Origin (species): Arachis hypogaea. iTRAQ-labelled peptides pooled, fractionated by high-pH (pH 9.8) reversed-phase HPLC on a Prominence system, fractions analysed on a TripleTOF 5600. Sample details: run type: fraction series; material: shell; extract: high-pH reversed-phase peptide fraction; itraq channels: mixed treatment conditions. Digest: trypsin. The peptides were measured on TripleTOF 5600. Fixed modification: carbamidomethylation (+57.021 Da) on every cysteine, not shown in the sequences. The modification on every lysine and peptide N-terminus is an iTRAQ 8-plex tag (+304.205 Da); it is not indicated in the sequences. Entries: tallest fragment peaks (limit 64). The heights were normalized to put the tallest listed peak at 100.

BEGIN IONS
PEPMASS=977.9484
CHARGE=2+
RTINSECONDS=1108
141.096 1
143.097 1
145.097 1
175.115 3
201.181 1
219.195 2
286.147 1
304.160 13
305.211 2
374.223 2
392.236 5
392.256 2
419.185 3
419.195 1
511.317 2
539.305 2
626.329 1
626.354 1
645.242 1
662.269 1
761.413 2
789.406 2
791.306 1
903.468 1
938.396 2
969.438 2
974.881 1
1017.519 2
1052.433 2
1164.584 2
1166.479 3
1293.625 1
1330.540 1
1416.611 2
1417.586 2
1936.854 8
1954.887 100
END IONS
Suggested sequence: SFSYNNFEQDDER
Probability correct: 99%
Modifications: only the fixed ones
Formula: C77[13C]7H119N22[15N]O31
Mass error: +8.9 ppm
Observed mass: 1953.882 Da
Specificity: one end was not made by the enzyme
Stretches of unproven order: S1-F2, Q9-D10, E12-R13
Marked peaks: prec (1954.887) | y2 (304.160) | y9 (1166.479) | y3 (419.185) | y7 (938.396) | prec-NH3(2+) (969.438) | b2 (539.305) | a2 (511.317) | b6 (1017.519) | y8 (1052.433) | a4 (761.413) | b4 (789.406) | b7 (1164.584) | y6 (791.306) | b5 (903.468) | y5 (662.269) | b8 (1293.625) | y5-NH3 (645.242) | b3 (626.354) | y2-H2O (286.147)